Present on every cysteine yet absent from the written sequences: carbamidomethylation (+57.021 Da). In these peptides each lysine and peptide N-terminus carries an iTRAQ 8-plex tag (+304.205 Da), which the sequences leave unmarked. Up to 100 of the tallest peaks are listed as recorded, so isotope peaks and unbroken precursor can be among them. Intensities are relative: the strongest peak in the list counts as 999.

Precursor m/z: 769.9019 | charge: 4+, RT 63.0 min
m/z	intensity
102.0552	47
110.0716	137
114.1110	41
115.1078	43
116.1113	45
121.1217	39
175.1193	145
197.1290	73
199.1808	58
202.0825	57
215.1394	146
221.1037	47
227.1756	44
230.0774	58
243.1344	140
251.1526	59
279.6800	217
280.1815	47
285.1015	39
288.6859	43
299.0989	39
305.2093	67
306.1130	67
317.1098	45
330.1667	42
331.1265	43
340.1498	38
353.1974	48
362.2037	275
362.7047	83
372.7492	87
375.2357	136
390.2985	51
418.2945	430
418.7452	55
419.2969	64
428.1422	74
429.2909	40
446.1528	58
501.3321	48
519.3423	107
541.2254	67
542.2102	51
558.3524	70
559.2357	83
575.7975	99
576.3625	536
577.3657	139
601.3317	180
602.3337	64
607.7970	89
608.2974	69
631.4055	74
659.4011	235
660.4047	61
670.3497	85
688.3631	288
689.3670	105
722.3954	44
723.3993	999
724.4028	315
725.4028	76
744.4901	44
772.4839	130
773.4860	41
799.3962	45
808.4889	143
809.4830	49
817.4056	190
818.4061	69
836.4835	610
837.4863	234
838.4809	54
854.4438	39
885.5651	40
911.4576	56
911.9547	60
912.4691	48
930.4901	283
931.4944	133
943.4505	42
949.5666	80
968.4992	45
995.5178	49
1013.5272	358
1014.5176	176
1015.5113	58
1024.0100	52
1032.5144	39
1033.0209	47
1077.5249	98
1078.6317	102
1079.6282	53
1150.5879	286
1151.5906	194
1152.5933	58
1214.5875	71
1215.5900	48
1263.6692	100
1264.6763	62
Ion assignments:
mz,ion
175.1193,y1 +R
375.2357,y3 +SL
601.3317,y5 +PE
688.3631,y6 +S
817.4056,y7 +E
930.4901,y8 +L
1077.5249,y9 +M[Oxidation]
1214.5875,y10 +H
607.7970,y10²⁺
943.4505,y16²⁺
418.2945,b1 +I
519.3423,b2 +T
576.3625,b3 +G
723.3993,b4 +M[Oxidation]
836.4835,b5 +L
949.5666,b6 +L
670.3497,y6-H2O
799.3962,y7-H2O
1013.5272,y9-CH4SO
1150.5879,y10-CH4SO
575.7975,y10-CH4SO²⁺
1263.6692,y11-CH4SO
911.4576,y16-CH4SO²⁺
501.3321,b2-H2O
558.3524,b3-H2O
659.4011,b4-CH4SO
772.4839,b5-CH4SO
885.5651,b6-CH4SO
390.2985,a1
808.4889,a5
199.1808,int. LL-CO
202.0825,int. NS
215.1394,int. LE-CO
227.1756,int. LL
230.0774,int. DN
243.1344,int. LE
251.1526,int. LH
285.1015,int. HM[Oxidation]
299.0989,int. DNS-H2O
306.1130,int. TGM[Oxidation]
317.1098,int. DNS
330.1667,int. SEL
331.1265,int. NSE
446.1528,int. DNSE
102.0552,imm(E)
110.0716,imm(H)
305.2093,cleaved tag
114.1110,tag reporter
115.1078,tag reporter
116.1113,tag reporter
121.1217,tag reporter
419.2969,b1 M+1
577.3657,b3 M+1
602.3337,y5 M+1
608.2974,y10²⁺ M+1
660.4047,b4-CH4SO M+1
689.3670,y6 M+1
724.4028,b4 M+1
725.4028,b4 M+2
773.4860,b5-CH4SO M+1
809.4830,a5 M+1
818.4061,y7 M+1
837.4863,b5 M+1
838.4809,b5 M+2
911.9547,y16-CH4SO²⁺ M+1
912.4691,y16-CH4SO²⁺ M+2
931.4944,y8 M+1
1014.5176,y9-CH4SO M+1
1015.5113,y9-CH4SO M+2
1151.5906,y10-CH4SO M+1
1152.5933,y10-CH4SO M+2
1215.5900,y10 M+1
1264.6763,y11-CH4SO M+1
Peptide candidates:
#1 ITGM[Oxidation]LLEIDNSELLHM[Oxidation]LESPESLR (confident, 99%)
PTMs: oxidation on M4 and oxidation on M16
Chemical formula: C125[13C]7H222N33[15N]O45S2
Calculated monoisotopic mass: 3075.5775 Da
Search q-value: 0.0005
Residues whose order the peaks leave open: E7-I8, D9-L14, P20-E21, S22-L23

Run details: The sample comes from Rattus rattus. Sample conditions: material: INS-1E insulinoma cells; strain: INS-1E. The enzyme used for digestion was trypsin. Acquisition details: instrument LTQ Orbitrap Velos, fragmentation HCD.